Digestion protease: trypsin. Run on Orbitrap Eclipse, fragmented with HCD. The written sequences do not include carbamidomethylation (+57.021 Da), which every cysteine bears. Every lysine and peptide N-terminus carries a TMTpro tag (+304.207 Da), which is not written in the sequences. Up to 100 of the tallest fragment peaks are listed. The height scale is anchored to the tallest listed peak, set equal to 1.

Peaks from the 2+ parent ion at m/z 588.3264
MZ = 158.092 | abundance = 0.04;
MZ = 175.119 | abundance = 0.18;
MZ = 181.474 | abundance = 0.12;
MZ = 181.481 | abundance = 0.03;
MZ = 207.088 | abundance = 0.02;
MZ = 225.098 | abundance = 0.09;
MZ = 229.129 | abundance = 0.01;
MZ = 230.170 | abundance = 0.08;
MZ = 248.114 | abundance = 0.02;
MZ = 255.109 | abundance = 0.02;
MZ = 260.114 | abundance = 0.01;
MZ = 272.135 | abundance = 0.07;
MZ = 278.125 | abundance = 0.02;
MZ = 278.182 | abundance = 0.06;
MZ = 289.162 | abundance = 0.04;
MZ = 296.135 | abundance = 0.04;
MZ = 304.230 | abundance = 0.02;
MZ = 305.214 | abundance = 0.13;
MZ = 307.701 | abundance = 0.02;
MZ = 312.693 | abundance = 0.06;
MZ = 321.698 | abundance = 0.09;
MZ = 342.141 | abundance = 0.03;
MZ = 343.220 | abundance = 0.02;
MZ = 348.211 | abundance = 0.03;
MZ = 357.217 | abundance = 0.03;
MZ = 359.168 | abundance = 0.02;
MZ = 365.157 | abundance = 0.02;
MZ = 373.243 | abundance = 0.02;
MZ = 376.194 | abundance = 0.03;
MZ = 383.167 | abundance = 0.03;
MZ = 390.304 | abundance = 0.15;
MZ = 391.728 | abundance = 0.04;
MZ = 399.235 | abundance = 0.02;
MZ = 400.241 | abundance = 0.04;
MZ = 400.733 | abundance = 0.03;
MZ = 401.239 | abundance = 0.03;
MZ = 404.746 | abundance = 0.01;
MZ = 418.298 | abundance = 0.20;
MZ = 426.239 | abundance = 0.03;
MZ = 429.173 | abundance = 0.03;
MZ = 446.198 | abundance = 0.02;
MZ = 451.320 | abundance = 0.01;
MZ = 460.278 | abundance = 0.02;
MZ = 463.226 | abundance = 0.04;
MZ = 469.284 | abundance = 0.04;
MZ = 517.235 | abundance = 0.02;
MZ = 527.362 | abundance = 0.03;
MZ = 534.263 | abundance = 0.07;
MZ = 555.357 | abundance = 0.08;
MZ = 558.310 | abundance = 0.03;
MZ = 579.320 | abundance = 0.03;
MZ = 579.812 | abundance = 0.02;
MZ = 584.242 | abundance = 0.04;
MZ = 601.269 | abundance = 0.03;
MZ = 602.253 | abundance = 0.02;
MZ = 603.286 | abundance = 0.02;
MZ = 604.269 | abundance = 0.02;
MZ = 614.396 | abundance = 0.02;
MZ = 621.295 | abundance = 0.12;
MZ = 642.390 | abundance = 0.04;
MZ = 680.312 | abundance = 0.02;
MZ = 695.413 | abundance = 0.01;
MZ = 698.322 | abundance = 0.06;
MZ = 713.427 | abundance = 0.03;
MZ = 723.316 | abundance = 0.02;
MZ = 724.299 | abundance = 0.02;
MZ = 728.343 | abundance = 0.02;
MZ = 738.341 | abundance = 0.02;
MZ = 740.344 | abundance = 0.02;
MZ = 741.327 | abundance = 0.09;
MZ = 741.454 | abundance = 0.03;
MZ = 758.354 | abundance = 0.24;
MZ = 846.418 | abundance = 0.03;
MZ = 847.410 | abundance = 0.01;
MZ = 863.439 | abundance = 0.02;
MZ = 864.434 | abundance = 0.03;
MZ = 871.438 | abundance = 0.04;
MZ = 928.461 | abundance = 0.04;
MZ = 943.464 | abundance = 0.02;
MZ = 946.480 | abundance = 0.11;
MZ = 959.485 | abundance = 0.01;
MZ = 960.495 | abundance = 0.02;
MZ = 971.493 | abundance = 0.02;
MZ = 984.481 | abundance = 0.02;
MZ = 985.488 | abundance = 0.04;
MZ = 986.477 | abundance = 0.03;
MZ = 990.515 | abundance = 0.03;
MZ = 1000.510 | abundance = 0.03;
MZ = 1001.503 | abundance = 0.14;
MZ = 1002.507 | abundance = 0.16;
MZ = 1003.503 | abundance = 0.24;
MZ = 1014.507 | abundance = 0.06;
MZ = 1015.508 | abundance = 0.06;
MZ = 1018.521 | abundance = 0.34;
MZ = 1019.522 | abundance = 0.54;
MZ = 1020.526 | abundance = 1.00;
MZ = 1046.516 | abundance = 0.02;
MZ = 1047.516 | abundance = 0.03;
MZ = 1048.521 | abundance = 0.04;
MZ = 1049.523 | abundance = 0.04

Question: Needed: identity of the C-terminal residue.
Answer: Arginine (R).

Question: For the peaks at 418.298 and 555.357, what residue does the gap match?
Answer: With a residue mass of 137.059, histidine (H) matches the gap of 137.059.

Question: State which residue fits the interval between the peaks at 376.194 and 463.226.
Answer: Gap: 87.032 | Match: serine (S) | Residue mass: 87.032

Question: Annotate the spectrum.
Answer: 175.119 -> y1 +R, 289.162 -> y2 +N, 376.194 -> y3 +S, 463.226 -> y4 +S, 534.263 -> y5 +A, 621.295 -> y6 +S, 758.354 -> y7 +H, 418.298 -> b1 +I, 555.357 -> b2 +H, 642.390 -> b3 +S, 713.427 -> b4 +A, 357.217 -> b4 2+, 400.733 -> b5 2+ +S, 158.092 -> y1-NH3, 272.135 -> y2-NH3, 359.168 -> y3-NH3, 446.198 -> y4-NH3, 517.235 -> y5-NH3, 603.286 -> y6-H2O, 604.269 -> y6-NH3, 740.344 -> y7-H2O, 741.327 -> y7-NH3, 695.413 -> b4-H2O, 348.211 -> b4-H2O 2+, 391.728 -> b5-H2O 2+, 390.304 -> a1, 527.362 -> a2, 614.396 -> a3, 579.320 -> prec-H2O 2+, 579.812 -> prec-NH3 2+, 278.125 -> internal-HSA-H2O, 296.135 -> internal-HSA, 383.167 -> internal-HSAS, 305.214 -> cleaved tag

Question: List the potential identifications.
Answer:
#1 IHSASSNR	0.99